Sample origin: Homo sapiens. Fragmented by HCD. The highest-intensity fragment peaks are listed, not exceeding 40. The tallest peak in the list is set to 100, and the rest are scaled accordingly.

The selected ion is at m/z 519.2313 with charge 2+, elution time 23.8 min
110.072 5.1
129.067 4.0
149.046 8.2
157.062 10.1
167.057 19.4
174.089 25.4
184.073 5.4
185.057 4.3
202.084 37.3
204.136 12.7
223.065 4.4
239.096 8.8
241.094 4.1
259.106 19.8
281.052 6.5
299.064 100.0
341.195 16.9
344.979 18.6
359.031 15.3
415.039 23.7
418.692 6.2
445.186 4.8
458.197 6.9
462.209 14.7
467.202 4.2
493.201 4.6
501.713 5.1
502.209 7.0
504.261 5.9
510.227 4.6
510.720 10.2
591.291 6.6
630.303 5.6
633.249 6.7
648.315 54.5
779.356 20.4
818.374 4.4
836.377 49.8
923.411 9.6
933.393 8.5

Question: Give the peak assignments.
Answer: y(2) +GK (204.14), y(3) +H (341.20), y(4) +Y (504.26), y(5) +S (591.29), y(6) +G (648.32), y(7) +M (779.36), y(8) +G (836.38), y(8)++ (418.69), y(9) +S (923.41), y(9)++ (462.21), b(2) +NS (202.08), b(3) +G (259.11), y(6)-H2O (630.30), y(8)-H2O (818.37), b(2)-H2O (184.07), b(2)-NH3 (185.06), b(3)-H2O (241.09), a(2) (174.09), precursor-H2O++ (510.23), precursor-NH3++ (510.72), internal-GSYH (445.19), imm(H) (110.07)

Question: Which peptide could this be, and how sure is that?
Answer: {"NSGMGSYHGK": "99%"}

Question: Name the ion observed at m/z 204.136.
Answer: m/z 204.136 is assigned as y(2), that is, the last 2 residues (GK), charge 1+.